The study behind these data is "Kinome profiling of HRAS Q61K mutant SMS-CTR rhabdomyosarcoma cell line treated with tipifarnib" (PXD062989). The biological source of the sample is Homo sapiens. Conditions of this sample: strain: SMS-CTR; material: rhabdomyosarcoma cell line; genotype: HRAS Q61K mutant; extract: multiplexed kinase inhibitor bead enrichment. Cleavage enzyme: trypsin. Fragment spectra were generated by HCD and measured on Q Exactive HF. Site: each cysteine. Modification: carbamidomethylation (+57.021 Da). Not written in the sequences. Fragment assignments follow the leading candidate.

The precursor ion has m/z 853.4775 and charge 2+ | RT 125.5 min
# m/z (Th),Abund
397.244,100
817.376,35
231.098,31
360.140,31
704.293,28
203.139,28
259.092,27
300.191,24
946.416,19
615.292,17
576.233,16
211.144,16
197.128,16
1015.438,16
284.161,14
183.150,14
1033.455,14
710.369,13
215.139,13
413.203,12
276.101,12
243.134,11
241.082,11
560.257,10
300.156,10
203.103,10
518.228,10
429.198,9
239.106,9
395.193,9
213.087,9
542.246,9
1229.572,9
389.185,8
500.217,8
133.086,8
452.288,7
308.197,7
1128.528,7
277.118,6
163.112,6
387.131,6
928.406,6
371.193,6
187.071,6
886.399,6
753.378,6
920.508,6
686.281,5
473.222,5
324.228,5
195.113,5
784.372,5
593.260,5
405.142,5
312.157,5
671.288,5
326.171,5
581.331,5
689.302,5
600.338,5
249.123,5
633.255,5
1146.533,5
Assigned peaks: 203.139 [y2]; 249.123 [a2]; 277.118 [b2]; 300.191 [y3]; 308.197 [PLP internal]; 324.228 [LPI internal]; 371.193 [LQE internal]; 397.244 [y4]; 452.288 [PILQ internal]; 581.331 [PILQE internal]; 600.338 [b5]; 710.369 [PILQEE internal]
Best candidate: EFLPILQEEPLPPLA
Estimated confidence: about even
Alternative assignments: -
Measured neutral mass: 1704.940 Da